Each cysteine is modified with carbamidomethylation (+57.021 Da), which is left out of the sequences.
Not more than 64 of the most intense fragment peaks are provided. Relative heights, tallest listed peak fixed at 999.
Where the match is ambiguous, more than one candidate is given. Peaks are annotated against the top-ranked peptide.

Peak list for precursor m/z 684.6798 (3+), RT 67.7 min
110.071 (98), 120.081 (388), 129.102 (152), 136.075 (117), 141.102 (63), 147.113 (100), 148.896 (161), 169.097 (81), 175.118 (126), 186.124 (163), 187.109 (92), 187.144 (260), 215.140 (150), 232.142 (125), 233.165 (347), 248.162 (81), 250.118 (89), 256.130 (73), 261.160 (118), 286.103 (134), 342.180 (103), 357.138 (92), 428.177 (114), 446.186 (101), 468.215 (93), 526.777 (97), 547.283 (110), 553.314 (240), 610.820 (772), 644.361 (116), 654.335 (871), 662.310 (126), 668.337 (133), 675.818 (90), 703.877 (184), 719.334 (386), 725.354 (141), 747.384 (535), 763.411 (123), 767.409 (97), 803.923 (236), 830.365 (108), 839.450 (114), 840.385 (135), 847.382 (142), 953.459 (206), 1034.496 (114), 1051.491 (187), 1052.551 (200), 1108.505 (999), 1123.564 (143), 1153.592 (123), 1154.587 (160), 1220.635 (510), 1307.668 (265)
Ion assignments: 175.118 -> y(1) +R, 553.314 -> y(4) +KYS, 668.337 -> y(5) +D, 767.409 -> y(6) +V, 1052.551 -> y(9) +GDI, 526.777 -> y(9) 2+, 1123.564 -> y(10) +A, 1220.635 -> y(11) +P, 610.820 -> y(11) 2+, 1307.668 -> y(12) +S, 654.335 -> y(12) 2+, 703.877 -> y(13) 2+ +V, 747.384 -> y(14) 2+ +S, 803.923 -> y(15) 2+ +L, 839.450 -> y(16) 2+ +A, 446.186 -> b(5), 286.103 -> b(3)-H2O, 357.138 -> b(4)-H2O, 428.177 -> b(5)-H2O, 141.102 -> internal PA-CO, 169.097 -> internal PA, 187.109 -> internal SV, 256.130 -> internal SPA, 136.075 -> imm Y
Call: SSEAALSVSPAGDIVDKYSR
How sure: almost certain
Modified residues: none
Chemical formula: C87H142N24O33
Calculated monoisotopic mass: 2051.0171 Da
Cleavages seen: 12 of 19
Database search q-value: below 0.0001
Precursor neutral mass: 2051.018 Da
Order not fixed by the main ion series: S1-A4, G12-I14, K17-S19

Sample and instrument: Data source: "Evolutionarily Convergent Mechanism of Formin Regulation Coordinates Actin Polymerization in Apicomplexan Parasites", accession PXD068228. Sample origin: Toxoplasma gondii ME49. Sample conditions: strain: ME49; extract: in-gel tryptic digest. The peptides result from digestion with trypsin. Measurements were performed with Orbitrap Eclipse as the instrument.